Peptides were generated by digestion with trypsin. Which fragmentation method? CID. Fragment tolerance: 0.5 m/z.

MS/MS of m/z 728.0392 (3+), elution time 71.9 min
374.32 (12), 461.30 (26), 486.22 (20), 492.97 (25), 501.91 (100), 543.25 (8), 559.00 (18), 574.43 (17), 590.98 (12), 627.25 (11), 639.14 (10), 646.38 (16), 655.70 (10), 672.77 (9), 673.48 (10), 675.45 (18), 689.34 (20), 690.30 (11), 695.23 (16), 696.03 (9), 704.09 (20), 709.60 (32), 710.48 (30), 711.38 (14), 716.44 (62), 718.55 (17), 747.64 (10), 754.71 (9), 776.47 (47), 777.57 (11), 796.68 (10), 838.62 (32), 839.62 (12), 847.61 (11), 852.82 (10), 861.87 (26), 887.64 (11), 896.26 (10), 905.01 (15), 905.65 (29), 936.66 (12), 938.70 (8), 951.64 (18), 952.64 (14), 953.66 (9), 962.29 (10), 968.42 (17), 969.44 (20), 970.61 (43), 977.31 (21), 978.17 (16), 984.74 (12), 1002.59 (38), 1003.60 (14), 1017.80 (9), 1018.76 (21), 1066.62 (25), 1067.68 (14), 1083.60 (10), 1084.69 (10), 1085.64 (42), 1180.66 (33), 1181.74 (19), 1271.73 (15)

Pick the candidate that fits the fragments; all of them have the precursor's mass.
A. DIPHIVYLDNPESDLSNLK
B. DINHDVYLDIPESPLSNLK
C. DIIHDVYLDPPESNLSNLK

Answer: A
Count the b and y ions that match: 25 for A, 15 for B and 16 for C.

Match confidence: firm
Assignments: y3 = 374.32, y4 = 461.30, y9²⁺ = 501.91, y10²⁺ = 559.00, y5 = 574.43, b10²⁺ = 590.98, b6 = 675.45, y6 = 689.34, y6 isotope = 690.30, b12²⁺ = 704.09, b13²⁺ = 747.64, y13²⁺ = 754.71, y7 = 776.47, y7 isotope = 777.57, b7 = 838.62, b7 isotope = 839.62, b16²⁺ = 905.01, b8 = 951.64, b17²⁺ = 962.29, y9 = 1002.59, y9 isotope = 1003.60, b18²⁺ = 1018.76, b9 = 1066.62, b9 isotope = 1067.68, b10 = 1180.66, b10 isotope = 1181.74